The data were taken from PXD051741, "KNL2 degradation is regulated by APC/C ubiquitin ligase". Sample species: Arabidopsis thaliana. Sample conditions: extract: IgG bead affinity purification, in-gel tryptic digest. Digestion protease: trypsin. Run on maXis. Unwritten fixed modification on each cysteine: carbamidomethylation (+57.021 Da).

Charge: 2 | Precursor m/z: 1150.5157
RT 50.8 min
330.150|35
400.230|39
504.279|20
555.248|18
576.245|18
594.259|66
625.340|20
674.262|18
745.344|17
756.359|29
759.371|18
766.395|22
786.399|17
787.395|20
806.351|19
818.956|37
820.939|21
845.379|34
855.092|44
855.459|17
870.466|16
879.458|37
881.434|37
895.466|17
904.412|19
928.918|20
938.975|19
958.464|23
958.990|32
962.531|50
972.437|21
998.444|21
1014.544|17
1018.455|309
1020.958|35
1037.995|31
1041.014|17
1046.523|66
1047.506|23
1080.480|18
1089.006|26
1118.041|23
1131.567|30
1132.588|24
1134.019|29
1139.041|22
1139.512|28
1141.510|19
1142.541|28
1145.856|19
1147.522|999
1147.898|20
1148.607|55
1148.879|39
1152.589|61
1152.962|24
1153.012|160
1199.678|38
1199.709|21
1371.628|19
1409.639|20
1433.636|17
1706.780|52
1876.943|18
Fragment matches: y4 = 504.28; y6 = 766.40; y8 = 962.53; y10 = 1148.61; y15 = 1706.78; y16 2+ = 904.41; y18 2+ = 1018.46; b5 = 594.26; b7 = 806.35; y10-NH3 = 1131.57; y15-NH3 2+ = 845.38; b5-H2O = 576.25; precursor-H2O 2+ = 1141.51; internal TPM = 330.15
Sequence: YTPMTPDGECGEPVYVLSER
Probability correct: 90%
Modified residues: only the fixed ones | Formula: C99H150N24O35S2 | Calculated mass: 2299.0137 Da | Precursor error: +1.4 ppm | Measured neutral mass: 2299.017 Da | Order not fixed by the main ion series: Y1-T2, P3-M4, P6-D7, G8-C10, G11-E12, P13-V14, Y15-V16, L17-R20